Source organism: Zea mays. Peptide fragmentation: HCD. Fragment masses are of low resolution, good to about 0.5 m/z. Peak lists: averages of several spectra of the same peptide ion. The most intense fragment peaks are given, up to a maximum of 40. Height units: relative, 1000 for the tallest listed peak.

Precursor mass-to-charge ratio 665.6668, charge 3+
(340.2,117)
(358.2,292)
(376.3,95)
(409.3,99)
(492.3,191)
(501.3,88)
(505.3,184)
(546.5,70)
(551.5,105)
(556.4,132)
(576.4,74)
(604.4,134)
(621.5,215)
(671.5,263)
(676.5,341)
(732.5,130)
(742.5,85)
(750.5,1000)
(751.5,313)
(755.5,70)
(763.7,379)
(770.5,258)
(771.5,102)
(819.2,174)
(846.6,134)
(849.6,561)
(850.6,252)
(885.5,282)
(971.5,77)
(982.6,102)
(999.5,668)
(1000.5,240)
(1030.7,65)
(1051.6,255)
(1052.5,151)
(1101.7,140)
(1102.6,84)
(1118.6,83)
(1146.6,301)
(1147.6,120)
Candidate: GLTHFDVDNFVEEVFVK, confident
PTMs: none; Cleavages seen: 10 of 16
Peak annotations:
y4+	492.3
y5+	621.5
y6+	750.5
y7+	849.6
b4+	409.3
b5+	556.4
b6+	671.5
b7+	770.5
b8+	885.5
b9+	999.5
b10+	1146.6
y6-H2O+	732.5
b9-NH3+	982.6
a9+	971.5
y5-NH3+ or y10-H2O++	604.4
y6+ 13C	751.5
b7+ 13C	771.5
y7+ 13C	850.6
b9+ 13C	1000.5
b10+ 13C	1147.6